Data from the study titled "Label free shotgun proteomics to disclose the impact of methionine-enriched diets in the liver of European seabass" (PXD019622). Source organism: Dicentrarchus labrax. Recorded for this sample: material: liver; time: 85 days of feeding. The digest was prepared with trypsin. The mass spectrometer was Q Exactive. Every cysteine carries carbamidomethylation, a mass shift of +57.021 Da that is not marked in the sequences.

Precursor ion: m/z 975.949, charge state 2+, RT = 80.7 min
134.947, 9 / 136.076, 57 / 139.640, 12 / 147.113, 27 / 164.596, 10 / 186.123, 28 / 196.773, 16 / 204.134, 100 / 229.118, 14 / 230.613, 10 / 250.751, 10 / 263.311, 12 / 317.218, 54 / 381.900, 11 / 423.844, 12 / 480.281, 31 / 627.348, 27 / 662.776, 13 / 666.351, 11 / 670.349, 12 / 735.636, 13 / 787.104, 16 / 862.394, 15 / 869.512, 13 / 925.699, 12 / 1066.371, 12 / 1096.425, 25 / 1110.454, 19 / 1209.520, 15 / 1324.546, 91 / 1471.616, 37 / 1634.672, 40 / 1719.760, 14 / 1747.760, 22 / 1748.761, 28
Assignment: VEGCYTRDEVDFYLGK
Conf.: 0.99
Mods: only the fixed ones; Molecular formula: C86H127N21O29S; Calculated monoisotopic mass: 1949.8829 Da; Backbone bonds with an ion: 8 of 15; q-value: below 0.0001; Protein: Large ribosomal subunit protein eL33 (A0A8C4F476); Observed mass: 1949.883 Da; Residues whose order the peaks leave open: V1-E2, G3-E9
Peak assignments: 147.113 -> y1, 204.134 -> y2, 317.218 -> y3, 480.281 -> y4, 627.348 -> y5, 229.118 -> b2, 1110.454 -> b9, 1209.520 -> b10, 1324.546 -> b11, 662.776 -> b11^2, 1471.616 -> b12, 1634.672 -> b13, 1747.760 -> b14, 186.123 -> y2-H2O, 1719.760 -> a14, 136.076 -> imm. Y, 1748.761 -> b14 13C